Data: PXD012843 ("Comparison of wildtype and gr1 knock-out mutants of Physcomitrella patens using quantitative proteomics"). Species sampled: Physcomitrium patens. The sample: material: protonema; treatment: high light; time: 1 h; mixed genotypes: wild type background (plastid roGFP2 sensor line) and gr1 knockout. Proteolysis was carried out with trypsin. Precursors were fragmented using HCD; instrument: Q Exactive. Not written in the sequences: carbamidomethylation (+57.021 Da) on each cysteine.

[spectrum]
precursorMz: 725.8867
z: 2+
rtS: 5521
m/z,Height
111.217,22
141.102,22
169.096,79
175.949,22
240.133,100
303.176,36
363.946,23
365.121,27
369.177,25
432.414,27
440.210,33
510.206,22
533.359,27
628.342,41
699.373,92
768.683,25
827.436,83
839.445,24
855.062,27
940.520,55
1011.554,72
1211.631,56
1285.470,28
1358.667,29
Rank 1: APAAEALQAPVEQR (99%)
Mods: none; Theoretical neutral mass: 1449.7576 Da; Bond coverage: 8 of 13; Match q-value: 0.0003; Protein: Uncharacterized protein (LOC112296138, A9SRU7); Protein positions: 31-44; Protein's organism: Physcomitrium patens; Order taken from the database: A1-P2, A4-E5, P10-E12, Q13-R14
Fragment assignments:
* 141.10 = a2
* 169.10 = b2
* 240.13 = b3
* 303.18 = y2
* 369.18 = int PAAE
* 440.21 = b5
* 628.34 = y5
* 699.37 = y6
* 827.44 = y7
* 940.52 = y8
* 1011.55 = y9
* 1211.63 = y11